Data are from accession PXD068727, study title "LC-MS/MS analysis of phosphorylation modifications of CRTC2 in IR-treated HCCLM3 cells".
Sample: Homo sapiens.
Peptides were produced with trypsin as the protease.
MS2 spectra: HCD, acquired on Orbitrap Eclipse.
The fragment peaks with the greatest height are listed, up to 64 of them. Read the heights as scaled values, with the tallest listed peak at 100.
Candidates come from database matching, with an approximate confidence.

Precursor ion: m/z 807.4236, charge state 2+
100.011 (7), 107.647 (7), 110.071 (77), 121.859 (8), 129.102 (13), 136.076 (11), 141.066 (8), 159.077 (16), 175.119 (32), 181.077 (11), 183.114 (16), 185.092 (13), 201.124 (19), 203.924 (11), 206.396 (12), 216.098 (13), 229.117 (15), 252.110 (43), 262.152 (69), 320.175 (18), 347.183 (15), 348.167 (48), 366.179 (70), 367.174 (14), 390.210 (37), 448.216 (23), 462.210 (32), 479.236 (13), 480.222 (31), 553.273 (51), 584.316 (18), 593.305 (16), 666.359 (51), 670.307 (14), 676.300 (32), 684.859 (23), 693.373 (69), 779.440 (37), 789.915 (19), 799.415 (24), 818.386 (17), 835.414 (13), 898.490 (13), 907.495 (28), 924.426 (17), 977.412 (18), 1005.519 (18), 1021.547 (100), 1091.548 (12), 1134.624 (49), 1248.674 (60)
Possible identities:
1) EVHNLNQLLYSQR - 0.99
Formula: C70H112N22O22
Calculated monoisotopic mass: 1612.8322 Da
Backbone bonds with an ion: 10 of 12
Protein's organism: Homo sapiens
Precursor neutral mass: 1612.833 Da
Stretches of unproven order: E1-V2, S11-Q12
Fragment ions:
100.011 7 n/a
107.647 7 n/a
110.071 77 imm H
121.859 8 n/a
129.102 13 n/a
136.076 11 imm Y
141.066 8 n/a
159.077 16 n/a
175.119 32 y1
181.077 11 n/a
183.114 16 n/a
185.092 13 n/a
201.124 19 a2
203.924 11 n/a
206.396 12 n/a
216.098 13 internal SQ
229.117 15 b2
252.110 43 internal HN
262.152 69 n/a
320.175 18 n/a
347.183 15 n/a
348.167 48 b3-H2O
366.179 70 b3
367.174 14 n/a
390.210 37 y3
448.216 23 n/a
462.210 32 b4-H2O
479.236 13 internal HNLN
480.222 31 b4
553.273 51 y4
584.316 18 n/a
593.305 16 b5
666.359 51 y5
670.307 14 n/a
676.300 32 n/a
684.859 23 y11-NH3 2+
693.373 69 y11 2+
779.440 37 y6
789.915 19 n/a
799.415 24 n/a
818.386 17 b7-NH3
835.414 13 b7
898.490 13 n/a
907.495 28 y7
924.426 17 n/a
977.412 18 n/a
1005.519 18 n/a
1021.547 100 y8
1091.548 12 n/a
1134.624 49 y9
1248.674 60 y10